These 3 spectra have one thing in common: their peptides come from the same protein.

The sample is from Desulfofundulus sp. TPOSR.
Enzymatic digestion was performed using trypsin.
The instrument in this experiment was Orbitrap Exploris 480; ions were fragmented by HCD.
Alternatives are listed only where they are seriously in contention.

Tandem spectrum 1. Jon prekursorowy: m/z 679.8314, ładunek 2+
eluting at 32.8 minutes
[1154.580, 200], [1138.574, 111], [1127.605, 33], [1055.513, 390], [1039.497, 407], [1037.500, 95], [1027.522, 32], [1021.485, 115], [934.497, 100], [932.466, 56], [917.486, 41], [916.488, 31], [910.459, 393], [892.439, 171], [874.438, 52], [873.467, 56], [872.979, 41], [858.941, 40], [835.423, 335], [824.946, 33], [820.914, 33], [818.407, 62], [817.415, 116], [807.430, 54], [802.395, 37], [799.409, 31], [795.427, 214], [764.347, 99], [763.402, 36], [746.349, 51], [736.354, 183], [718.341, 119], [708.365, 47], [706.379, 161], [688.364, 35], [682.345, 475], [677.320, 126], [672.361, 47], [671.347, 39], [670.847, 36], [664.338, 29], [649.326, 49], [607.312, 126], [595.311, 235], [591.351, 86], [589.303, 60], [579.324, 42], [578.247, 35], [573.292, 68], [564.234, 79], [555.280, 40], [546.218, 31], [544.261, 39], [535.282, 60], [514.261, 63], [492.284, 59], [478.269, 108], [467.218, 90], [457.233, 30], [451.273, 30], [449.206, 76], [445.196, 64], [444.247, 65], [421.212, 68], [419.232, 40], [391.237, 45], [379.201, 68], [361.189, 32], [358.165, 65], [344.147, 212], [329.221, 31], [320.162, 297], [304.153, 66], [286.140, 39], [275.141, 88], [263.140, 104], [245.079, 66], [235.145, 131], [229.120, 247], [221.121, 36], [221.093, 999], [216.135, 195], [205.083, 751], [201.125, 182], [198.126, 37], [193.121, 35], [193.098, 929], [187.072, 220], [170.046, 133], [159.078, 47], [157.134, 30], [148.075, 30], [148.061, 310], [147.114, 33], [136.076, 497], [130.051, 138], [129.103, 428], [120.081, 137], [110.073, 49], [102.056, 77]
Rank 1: GYVEDLSKYVGE [secure]
Annotation: [(221.093, "b2"), (193.098, "a2"), (205.083, "y2"), (136.076, "imm. Y"), (682.345, "y6"), (1039.497, "y9"), (910.459, "y8"), (1055.513, "b9"), (148.061, "y1"), (320.162, "b3"), (229.120, "internal VE"), (595.311, "y5"), (187.072, "y2-H2O"), (795.427, "y7"), (344.147, "internal VED"), (1154.580, "b10"), (216.135, "internal SK"), (736.354, "a7"), (201.125, "internal LS"), (892.439, "b8"), (130.051, "y1-H2O"), (235.145, "internal YV-CO"), (677.320, "b6"), (1021.485, "y9-H2O"), (1138.574, "y10"), (478.269, "internal SKYV"), (263.140, "internal YV"), (764.347, "b7"), (1037.500, "b9-H2O"), (467.218, "y4"), (564.234, "b5"), (102.056, "imm. E"), (449.206, "b4"), (421.212, "a4"), (379.201, "internal SKY"), (304.153, "y3"), (245.079, "internal ED"), (358.165, "internal EDL"), (444.247, "internal DLSK"), (445.196, "internal EDLS"), (492.284, "internal LSKY"), (874.438, "b8-H2O"), (746.349, "b7-H2O"), (649.326, "a6"), (391.237, "internal KYV"), (286.140, "y3-H2O"), (198.126, "internal SK-H2O"), (1027.522, "a9"), (361.189, "internal SKY-H2O"), (546.218, "b5-H2O"), (329.221, "internal LSK"), (457.233, "internal VEDL"), (664.338, "y6-H2O")]

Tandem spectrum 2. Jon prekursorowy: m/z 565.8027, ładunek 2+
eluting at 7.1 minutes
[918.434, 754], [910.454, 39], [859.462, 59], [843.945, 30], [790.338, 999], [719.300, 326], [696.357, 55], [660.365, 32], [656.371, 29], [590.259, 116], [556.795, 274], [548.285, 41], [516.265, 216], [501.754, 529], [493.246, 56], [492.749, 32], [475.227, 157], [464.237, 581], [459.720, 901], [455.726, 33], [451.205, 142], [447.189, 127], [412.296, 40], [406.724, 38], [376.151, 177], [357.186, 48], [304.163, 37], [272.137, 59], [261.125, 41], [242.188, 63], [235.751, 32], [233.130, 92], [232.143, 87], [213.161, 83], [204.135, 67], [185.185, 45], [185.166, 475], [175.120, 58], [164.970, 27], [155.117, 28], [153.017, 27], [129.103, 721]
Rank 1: VIKAEDNEGR [probable]
Annotation: [(790.338, "y7"), (459.720, "y8++"), (918.434, "y8"), (185.166, "a2"), (719.300, "y6"), (556.795, "precursor-H2O++"), (516.265, "y9++"), (475.227, "y4"), (451.205, "y8-NH3++"), (590.259, "y5"), (232.143, "y2"), (213.161, "b2"), (242.188, "internal IK"), (175.120, "y1"), (412.296, "b4"), (656.371, "b6")]

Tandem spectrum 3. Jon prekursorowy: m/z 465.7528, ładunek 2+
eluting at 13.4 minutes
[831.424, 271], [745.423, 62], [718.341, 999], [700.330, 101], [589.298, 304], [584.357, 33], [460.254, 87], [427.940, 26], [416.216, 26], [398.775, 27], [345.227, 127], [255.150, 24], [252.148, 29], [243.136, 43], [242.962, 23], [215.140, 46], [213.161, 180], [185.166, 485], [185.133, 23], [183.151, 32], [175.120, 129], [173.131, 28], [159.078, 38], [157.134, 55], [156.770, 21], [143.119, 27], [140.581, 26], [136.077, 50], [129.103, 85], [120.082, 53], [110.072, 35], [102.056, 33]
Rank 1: VLEEDAVR [secure]
Annotation: [(718.341, "y6"), (185.166, "a2"), (589.298, "y5"), (831.424, "y7"), (213.161, "b2"), (175.120, "y1"), (345.227, "y3"), (700.330, "y6-H2O"), (460.254, "y4"), (215.140, "internal LE-CO"), (243.136, "internal LE"), (102.056, "imm. E"), (416.216, "y7++")]

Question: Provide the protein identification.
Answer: 4-hydroxy-3-methylbut-2-enyl diphosphate reductase (ispH, A0A1M6HHQ0, Desulfofundulus thermosubterraneus).

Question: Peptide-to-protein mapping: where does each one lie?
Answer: VIKAEDNEGR (399-408), GYVEDLSKYVGE (465-476), VLEEDAVR (499-506).

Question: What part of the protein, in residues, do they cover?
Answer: Together they cover 30 out of 709 residues (4%).